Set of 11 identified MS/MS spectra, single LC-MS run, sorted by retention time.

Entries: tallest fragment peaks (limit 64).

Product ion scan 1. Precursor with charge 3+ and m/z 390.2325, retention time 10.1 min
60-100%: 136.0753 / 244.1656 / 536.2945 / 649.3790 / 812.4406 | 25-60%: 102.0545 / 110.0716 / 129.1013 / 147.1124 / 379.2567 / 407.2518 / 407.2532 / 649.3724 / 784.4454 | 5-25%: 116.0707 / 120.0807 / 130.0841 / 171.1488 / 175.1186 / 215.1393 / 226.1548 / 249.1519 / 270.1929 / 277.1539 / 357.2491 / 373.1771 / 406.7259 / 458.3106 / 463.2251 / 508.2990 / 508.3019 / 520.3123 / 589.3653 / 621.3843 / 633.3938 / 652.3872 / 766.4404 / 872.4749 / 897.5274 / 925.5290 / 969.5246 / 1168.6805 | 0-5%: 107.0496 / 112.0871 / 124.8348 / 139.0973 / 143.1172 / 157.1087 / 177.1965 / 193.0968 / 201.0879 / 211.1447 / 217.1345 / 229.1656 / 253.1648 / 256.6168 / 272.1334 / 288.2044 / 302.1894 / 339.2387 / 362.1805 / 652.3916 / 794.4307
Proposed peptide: RIHELYLPK
Assignment confidence: near certain, 99%
Bond coverage: 7 of 8 | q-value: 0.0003
Annotation: immonium E (102.0545), immonium H (110.0716), immonium R-NH3 (112.0871), y1-H2O (129.1013), y1-NH3 (130.0841), immonium Y (136.0753), y1 (147.1124), LP internal (211.1447), y2-H2O (226.1548), y2 (244.1656), b2-NH3 (253.1648), b2 (270.1929), LY internal (277.1539), y3-H2O (339.2387), y3 (357.2491), a3 (379.2567), b6^2 (406.7259), b3 (407.2518), a4 (508.2990), y4 (520.3123), b4 (536.2945), a5 (621.3843), y5 (633.3938), b5 (649.3790), a6 (784.4454), b6-H2O (794.4307), b6 (812.4406), a7 (897.5274), b7 (925.5290), precursor (1168.6805)

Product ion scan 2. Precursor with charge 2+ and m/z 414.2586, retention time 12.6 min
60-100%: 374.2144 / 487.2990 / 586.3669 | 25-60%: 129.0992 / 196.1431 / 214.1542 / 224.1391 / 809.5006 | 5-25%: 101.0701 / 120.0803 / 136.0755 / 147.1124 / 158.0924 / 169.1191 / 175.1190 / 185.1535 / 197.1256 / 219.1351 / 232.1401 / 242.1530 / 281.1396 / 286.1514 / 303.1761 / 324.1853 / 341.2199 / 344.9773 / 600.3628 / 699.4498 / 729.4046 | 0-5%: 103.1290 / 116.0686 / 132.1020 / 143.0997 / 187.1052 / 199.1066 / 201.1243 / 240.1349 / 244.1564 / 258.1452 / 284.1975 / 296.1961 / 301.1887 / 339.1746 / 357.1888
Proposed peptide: QLVLAAGR
Assignment confidence: near certain, 99%
Bond coverage: 7 of 7 | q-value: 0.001
Annotation: a1 (101.0701), y1-NH3 (158.0924), y1 (175.1190), a2 (214.1542), b2-H2O (224.1391), y2 (232.1401), b2 (242.1530), y5^2 (244.1564), VLA internal (284.1975), y3-NH3 (286.1514), y3 (303.1761), b3 (341.2199), y4-NH3 (357.1888), y4 (374.2144), y5 (487.2990), y6 (586.3669), y7 (699.4498)

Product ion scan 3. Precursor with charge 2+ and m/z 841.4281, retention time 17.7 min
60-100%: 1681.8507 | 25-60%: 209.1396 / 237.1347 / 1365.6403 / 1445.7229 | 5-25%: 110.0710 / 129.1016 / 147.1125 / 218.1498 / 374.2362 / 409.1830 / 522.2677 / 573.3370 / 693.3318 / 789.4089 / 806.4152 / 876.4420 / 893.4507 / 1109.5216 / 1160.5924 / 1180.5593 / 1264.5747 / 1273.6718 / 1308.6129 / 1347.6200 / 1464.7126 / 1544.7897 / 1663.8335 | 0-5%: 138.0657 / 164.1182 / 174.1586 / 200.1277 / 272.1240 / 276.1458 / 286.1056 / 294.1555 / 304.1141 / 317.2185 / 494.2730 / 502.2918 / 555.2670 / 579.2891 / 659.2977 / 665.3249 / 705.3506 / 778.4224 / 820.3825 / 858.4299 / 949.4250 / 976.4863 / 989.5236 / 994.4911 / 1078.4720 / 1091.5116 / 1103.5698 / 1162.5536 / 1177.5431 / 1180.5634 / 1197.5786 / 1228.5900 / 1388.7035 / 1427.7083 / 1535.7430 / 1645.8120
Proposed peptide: HVGDLGNISTDAQGVAK
Assignment confidence: near certain, 99%
Bond coverage: 16 of 16 | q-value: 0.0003
Annotation: immonium H (110.0710), y1-H2O (129.1016), y1 (147.1125), a2 (209.1396), y2 (218.1498), b2 (237.1347), VGD internal (272.1240), b3-H2O (276.1458), STD-H2O internal (286.1056), b3 (294.1555), STD internal (304.1141), y3 (317.2185), y4 (374.2362), b4 (409.1830), a5 (494.2730), b5 (522.2677), b11^2 (555.2670), y6 (573.3370), b6 (579.2891), b7 (693.3318), a8 (778.4224), y8 (789.4089), b8 (806.4152), y9-H2O (858.4299), y9 (876.4420), b9 (893.4507), b10-H2O (976.4863), y10 (989.5236), b10 (994.4911), b11-H2O (1091.5116), y11 (1103.5698), b11 (1109.5216), y12 (1160.5924), b12-H2O (1162.5536), b12 (1180.5593), y13 (1273.6718), b13 (1308.6129), b14-H2O (1347.6200), b14 (1365.6403), y14 (1388.7035), y15-H2O (1427.7083), y15 (1445.7229), b15 (1464.7126), b16 (1535.7430), y16 (1544.7897), precursor (1681.8507)

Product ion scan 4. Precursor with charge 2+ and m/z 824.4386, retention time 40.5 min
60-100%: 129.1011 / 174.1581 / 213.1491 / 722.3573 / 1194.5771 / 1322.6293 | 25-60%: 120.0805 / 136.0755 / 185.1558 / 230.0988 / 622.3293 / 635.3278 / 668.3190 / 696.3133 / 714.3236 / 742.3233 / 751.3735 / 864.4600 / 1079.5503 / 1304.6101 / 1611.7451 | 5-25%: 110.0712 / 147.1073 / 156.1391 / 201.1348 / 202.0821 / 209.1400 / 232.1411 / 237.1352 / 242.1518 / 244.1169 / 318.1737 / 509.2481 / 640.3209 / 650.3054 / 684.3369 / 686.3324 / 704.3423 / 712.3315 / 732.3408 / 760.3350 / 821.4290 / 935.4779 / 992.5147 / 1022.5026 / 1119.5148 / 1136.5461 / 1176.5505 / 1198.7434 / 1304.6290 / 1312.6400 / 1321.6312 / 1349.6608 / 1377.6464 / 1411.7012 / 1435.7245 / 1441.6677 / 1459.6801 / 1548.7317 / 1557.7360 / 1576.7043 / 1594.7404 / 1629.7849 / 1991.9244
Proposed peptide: VLIQDSQLELNYGR
Assignment confidence: near certain, 99%
Bond coverage: 10 of 13 | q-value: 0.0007
Annotation: immonium Y (136.0755), y2 (232.1411), y4 (509.2481), y5 (622.3293), y6 (751.3735), y7 (864.4600), y8 (992.5147), y9 (1079.5503), y10 (1194.5771), y11-H2O (1304.6290), y11 (1322.6293), y12 (1435.7245)

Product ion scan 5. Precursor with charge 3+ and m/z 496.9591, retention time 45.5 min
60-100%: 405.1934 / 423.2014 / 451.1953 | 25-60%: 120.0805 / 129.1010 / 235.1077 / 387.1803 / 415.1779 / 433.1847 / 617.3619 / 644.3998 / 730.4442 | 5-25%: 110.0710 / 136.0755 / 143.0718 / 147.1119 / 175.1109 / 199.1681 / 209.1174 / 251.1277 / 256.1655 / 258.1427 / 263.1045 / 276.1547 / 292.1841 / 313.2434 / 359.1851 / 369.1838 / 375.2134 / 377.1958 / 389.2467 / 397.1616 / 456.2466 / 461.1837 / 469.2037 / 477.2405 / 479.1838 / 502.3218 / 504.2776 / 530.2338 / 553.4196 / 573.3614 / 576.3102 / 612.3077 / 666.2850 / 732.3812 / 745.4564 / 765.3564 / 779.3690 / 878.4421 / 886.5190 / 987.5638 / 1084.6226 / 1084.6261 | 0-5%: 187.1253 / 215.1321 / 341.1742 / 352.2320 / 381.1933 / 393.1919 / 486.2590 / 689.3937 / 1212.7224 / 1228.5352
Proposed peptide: IYKPTEIAALLEK
Assignment confidence: very likely, 90%
Bond coverage: 10 of 12 | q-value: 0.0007
Annotation: y1-H2O (129.1010), immonium Y (136.0755), y1 (147.1119), y2-H2O (258.1427), y2 (276.1547), y3 (389.2467), y4 (502.3218), y5 (573.3614), y6 (644.3998), b6 (732.3812), y8 (886.5190), b9 (987.5638), y10 (1084.6261), y11 (1212.7224)

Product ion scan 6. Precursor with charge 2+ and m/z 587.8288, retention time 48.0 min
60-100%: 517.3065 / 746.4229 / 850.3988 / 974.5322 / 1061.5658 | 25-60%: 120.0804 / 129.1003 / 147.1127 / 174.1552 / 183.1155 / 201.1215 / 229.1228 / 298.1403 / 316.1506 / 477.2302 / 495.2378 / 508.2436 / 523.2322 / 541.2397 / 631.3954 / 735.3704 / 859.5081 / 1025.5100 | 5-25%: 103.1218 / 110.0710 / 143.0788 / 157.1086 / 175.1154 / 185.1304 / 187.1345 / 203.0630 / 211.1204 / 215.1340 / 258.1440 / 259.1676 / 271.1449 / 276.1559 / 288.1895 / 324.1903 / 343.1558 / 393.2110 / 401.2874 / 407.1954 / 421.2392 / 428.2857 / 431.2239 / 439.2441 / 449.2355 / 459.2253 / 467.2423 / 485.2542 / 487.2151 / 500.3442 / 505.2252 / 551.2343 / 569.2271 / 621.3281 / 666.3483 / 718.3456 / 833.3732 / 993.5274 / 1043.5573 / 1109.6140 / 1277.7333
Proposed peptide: LSDIDMVIIR
Assignment confidence: near certain, 99%
Bond coverage: 6 of 9 | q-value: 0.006
Annotation: y1-H2O (157.1086), b2-H2O (183.1155), b2 (201.1215), b3-H2O (298.1403), b3 (316.1506), y3 (401.2874), IDMV internal (459.2253), y5 (631.3954), y6 (746.4229), y7 (859.5081), y8 (974.5322), y9-H2O (1043.5573), y9 (1061.5658)

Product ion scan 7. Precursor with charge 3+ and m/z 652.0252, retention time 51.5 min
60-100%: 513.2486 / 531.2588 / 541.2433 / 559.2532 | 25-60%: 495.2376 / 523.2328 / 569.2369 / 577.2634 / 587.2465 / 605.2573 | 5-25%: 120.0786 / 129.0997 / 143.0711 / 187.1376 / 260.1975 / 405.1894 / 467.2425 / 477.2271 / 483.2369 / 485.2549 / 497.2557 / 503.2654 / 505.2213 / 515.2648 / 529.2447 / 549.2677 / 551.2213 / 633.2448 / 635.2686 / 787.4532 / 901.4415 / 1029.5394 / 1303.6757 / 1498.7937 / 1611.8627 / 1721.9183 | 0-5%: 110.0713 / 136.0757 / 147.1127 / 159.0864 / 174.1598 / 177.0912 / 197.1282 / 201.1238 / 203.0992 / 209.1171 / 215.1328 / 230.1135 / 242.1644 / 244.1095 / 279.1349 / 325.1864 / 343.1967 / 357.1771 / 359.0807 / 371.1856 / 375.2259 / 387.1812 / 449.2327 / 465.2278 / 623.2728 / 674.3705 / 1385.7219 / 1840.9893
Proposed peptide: LTQLLENLKPDQWDIK
Assignment confidence: very likely, 90%
Bond coverage: 9 of 15 | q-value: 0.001
Annotation: y1 (147.1127), b2-H2O (197.1282), y2 (260.1975), b3-H2O (325.1864), b3 (343.1967), y3 (375.2259), y8^2 (515.2648), y7 (901.4415), y8 (1029.5394), y11 (1385.7219), y12 (1498.7937), y13 (1611.8627), y14-H2O (1721.9183), y15 (1840.9893)

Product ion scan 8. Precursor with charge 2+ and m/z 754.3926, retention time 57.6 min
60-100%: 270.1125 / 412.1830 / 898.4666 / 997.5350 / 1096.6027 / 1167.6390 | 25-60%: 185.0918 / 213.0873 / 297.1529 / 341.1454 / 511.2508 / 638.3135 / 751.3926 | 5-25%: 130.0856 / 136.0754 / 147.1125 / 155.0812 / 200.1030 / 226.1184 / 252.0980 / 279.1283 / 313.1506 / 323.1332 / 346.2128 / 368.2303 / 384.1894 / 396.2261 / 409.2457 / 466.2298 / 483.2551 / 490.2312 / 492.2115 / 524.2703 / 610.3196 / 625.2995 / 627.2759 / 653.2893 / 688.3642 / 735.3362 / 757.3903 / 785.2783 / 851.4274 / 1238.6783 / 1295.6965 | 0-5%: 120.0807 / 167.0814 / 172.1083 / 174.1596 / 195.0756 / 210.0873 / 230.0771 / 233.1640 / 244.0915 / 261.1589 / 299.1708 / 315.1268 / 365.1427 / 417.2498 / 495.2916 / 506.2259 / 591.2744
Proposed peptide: DPGAAVVFINDYVK
Assignment confidence: near certain, 99%
Bond coverage: 11 of 13 | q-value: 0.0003
Annotation: immonium F (120.0807), y1-NH3 (130.0856), immonium Y (136.0754), y1 (147.1125), PG internal (155.0812), a2 (185.0918), b2-H2O (195.0756), GAA internal (200.1030), b2 (213.0873), PGA internal (226.1184), ND internal (230.0771), FI-CO internal (233.1640), b3-H2O (252.0980), FI internal (261.1589), PGAA internal (297.1529), GAAV internal (299.1708), a4 (313.1506), b4-H2O (323.1332), b4 (341.1454), VVF internal (346.2128), a5 (384.1894), PGAAV internal (396.2261), y3 (409.2457), b5 (412.1830), AVVF internal (417.2498), a6 (483.2551), FIND internal (490.2312), NDYV internal (492.2115), PGAAVV internal (495.2916), INDY internal (506.2259), b6 (511.2508), y4 (524.2703), b7 (610.3196), y5 (638.3135), y13-NH3^2 (688.3642), y6 (751.3926), b8 (757.3903), y7 (898.4666), y8 (997.5350), y9 (1096.6027), y10 (1167.6390), y11 (1238.6783), y12 (1295.6965)

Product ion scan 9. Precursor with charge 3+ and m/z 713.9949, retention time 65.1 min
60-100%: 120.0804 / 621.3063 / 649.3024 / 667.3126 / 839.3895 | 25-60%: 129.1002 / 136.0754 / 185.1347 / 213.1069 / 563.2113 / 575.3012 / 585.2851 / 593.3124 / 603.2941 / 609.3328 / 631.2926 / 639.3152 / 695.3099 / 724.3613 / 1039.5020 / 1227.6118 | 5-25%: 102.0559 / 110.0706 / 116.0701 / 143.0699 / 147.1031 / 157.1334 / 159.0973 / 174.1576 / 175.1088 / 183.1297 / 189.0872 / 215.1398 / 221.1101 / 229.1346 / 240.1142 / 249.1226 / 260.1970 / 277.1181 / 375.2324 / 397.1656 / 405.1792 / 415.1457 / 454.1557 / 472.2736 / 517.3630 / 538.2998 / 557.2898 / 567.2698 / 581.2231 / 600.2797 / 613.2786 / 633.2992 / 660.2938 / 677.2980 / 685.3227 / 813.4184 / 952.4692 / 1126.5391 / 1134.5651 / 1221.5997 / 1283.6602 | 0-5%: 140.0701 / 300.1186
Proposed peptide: ETSDFSVFTSSIDDAYSLR
Assignment confidence: very likely, 90%
Bond coverage: 8 of 18 | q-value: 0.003
Annotation: a1 (102.0559), immonium F (120.0804), immonium Y (136.0754), b3-H2O (300.1186), y3 (375.2324), b4-H2O (415.1457), y4 (538.2998), y5 (609.3328), y6 (724.3613), y7 (839.3895), y8 (952.4692), y9 (1039.5020), y10 (1126.5391)

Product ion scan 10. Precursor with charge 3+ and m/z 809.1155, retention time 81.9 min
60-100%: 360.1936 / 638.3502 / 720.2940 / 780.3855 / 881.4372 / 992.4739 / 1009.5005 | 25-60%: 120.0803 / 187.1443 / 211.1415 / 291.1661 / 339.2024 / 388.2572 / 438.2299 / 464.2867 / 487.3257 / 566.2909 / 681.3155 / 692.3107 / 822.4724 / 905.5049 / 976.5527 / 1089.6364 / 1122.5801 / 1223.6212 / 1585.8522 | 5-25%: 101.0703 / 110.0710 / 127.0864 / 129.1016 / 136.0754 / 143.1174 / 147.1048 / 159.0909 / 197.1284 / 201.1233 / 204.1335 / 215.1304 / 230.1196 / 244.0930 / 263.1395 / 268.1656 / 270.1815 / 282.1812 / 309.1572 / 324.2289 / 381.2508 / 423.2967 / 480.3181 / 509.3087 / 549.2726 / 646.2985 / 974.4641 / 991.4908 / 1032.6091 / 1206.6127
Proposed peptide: LAPLQGLEPGLITLQTVDQFSGK
Assignment confidence: near certain, 99%
Bond coverage: 14 of 22 | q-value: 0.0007
Annotation: immonium Q (101.0703), immonium F (120.0803), y1-H2O (129.1016), TV internal (201.1233), y2 (204.1335), DQ internal (244.0930), PGL internal (268.1656), b3 (282.1812), y3 (291.1661), PLQ internal (339.2024), PGLI internal (381.2508), y4 (438.2299), PLQGL internal (509.3087), y5-NH3 (549.2726), y5 (566.2909), PLQGLE internal (638.3502), y6 (681.3155), y7 (780.3855), b8 (822.4724), y8 (881.4372), b10 (976.5527), y9-H2O (991.4908), y9-NH3 (992.4739), y9 (1009.5005), b11 (1089.6364), y10 (1122.5801), y11-NH3 (1206.6127), y11 (1223.6212), y15-H2O (1585.8522)

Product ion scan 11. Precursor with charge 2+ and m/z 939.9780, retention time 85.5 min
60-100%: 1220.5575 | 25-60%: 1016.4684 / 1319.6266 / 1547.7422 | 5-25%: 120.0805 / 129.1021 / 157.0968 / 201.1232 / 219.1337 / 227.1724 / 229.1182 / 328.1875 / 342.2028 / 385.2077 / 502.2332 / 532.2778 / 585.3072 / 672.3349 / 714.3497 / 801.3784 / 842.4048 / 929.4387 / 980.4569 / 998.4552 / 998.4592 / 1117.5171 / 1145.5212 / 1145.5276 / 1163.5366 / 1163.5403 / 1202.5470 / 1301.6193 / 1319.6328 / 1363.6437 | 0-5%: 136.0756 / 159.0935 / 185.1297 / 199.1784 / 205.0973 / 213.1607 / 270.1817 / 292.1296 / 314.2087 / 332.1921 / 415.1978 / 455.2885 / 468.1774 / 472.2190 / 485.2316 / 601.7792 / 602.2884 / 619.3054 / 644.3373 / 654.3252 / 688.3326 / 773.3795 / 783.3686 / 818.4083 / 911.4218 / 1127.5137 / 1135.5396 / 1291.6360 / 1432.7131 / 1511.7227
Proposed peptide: SPGPYGIEQSFGVLDILS
Assignment confidence: near certain, 99%
Bond coverage: 11 of 17 | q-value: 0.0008
Annotation: immonium F (120.0805), immonium Y (136.0756), a2 (157.0968), y2-H2O (201.1232), FG internal (205.0973), VL internal (213.1607), y2 (219.1337), LD internal (229.1182), GVL internal (270.1817), SFG internal (292.1296), y3-H2O (314.2087), VLD internal (328.1875), LDI internal (342.2028), GVLD internal (385.2077), PGPY internal (415.1978), LDIL internal (455.2885), PGPYG internal (472.2190), b5 (502.2332), PGPYGI internal (585.3072), a7 (644.3373), b7-H2O (654.3252), b7 (672.3349), PYGIEQ internal (688.3326), a8 (773.3795), b8-H2O (783.3686), b8 (801.3784), b9-H2O (911.4218), b9 (929.4387), b10-H2O (998.4592), b10 (1016.4684), a11 (1135.5396), b11-H2O (1145.5276), b11 (1163.5366), b12-H2O (1202.5470), b12 (1220.5575), a13 (1291.6360), b13-H2O (1301.6193), b13 (1319.6266), b14 (1432.7131), b15 (1547.7422)

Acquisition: Proteins were subjected to digestion with trypsin.